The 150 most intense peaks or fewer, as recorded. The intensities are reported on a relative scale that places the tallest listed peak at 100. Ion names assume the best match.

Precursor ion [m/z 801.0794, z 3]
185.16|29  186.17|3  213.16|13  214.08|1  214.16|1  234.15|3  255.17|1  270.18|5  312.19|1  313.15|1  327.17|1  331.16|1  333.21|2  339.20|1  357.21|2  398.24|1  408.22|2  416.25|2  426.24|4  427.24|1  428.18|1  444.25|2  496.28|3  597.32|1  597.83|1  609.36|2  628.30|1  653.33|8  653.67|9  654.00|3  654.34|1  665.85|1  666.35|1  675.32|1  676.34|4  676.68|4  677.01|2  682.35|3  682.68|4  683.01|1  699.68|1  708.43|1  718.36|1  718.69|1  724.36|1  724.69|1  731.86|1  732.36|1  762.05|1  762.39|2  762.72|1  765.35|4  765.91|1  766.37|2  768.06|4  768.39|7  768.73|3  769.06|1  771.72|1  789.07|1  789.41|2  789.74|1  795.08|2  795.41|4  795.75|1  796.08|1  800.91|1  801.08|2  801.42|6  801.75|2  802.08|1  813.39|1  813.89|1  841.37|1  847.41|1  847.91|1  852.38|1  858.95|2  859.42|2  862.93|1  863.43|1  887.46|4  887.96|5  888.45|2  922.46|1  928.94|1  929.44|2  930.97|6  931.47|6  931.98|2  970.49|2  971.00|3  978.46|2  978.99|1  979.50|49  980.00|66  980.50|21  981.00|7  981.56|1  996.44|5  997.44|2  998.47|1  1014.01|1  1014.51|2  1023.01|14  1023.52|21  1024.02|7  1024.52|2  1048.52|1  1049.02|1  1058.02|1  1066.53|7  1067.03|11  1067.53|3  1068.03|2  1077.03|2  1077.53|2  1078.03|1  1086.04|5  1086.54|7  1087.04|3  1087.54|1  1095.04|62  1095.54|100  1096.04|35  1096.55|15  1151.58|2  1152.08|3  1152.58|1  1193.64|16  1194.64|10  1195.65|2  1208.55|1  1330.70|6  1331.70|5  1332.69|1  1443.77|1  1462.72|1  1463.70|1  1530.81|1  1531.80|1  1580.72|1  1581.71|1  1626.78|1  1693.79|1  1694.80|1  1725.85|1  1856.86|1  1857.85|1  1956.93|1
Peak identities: 1095.54: y22^2+i | 980.00: y19^2+i | 1095.04: y22^2 | 979.50: y19^2 | 1096.04: y22^2+2i | 185.16: a2 | 1023.52: y20^2+i | 980.50: y19^2+2i | 1193.64: y11 | 1096.55: y22^2+3i | 1023.01: y20^2 | 213.16: b2 | 1067.03: y21^2+i | 1194.64: y11+i | 1024.02: y20^2+2i | 1086.54: y22-NH3^2 | 981.00: y19^2+3i | 768.39: y23^3+i | 1066.53: y21^2 | 931.47: y18^2+i | 1330.70: y12 | 930.97: y18^2 | 887.96: y17^2+i | 1086.04: y22-H2O^2 | 270.18: b3 | 1331.70: y12+i | 426.24: b5-H2O | 768.06: y23^3 | 795.41: parent-NH3^3 | 887.46: y17^2 | 234.15: y2 | 1152.08: y23^2+i | 496.28: y4 | 1067.53: y21^2+2i | 1087.04: y22-NH3^2+i | 186.17: a2+i | 971.00: y19-H2O^2+i | 768.73: y23^3+2i | 357.21: b4 | 1195.65: y11+2i | 333.21: y3 | 444.25: b5 | 801.08: parent^3 | 609.36: y5 | 1151.58: y23^2 | 1014.51: y20-NH3^2 | 1024.52: y20^2+3i | 970.49: y19-H2O^2 | 416.25: a5 | 931.98: y18^2+2i | 858.95: y16^2 | 1068.03: y21^2+3i | 888.45: y17^2+2i | 795.08: parent-H2O^3 | 339.20: b4-H2O | 1694.80: b18+i | 765.91: y14^2 | 981.56: y9 | 769.06: y23^3+3i | 665.85: y12^2 | 214.16: b2+i | 847.91: b18^2+i | 724.36: b9-H2O | 1693.79: b18 | 1531.80: y14+i | 708.43: y6 | 1014.01: y20-H2O^2 | 795.75: parent-NH3^3+i | 597.32: y11^2 | 427.24: b5-H2O+i | 847.41: b18^2 | 597.83: y11^2+i | 428.18: PSGGQ(deam) internal | 1087.54: y22-NH3^2+2i | 922.46: y18-NH3^2 | 1152.58: y23^2+2i | 1332.69: y12+2i | 1443.77: y13 | 1530.81: y14 | 666.35: y12^2+i | 796.08: parent-NH3^3+2i
Likeliest peptide: VIGSSPSGGQ(deam)SIHPDSSVVLYVSK
Assignment confidence: strong
Modifications: deamidation on Q10; Monoisotopic mass: 2400.2173 Da; Precursor mass error: -0.4 ppm; Bond coverage: 18 of 23; Order not fixed by the main ion series: G9-Q10, P14-D15, S16-V18, S23-K24

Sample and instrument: Derived from Ferrimicrobium acidiphilum DSM 19497. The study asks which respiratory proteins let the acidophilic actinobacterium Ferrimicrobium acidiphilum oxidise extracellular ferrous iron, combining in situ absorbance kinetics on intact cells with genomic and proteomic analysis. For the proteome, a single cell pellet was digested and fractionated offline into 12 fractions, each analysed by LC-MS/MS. For digestion, trypsin was used. The spectra come from Orbitrap Fusion, and fragmentation was by HCD.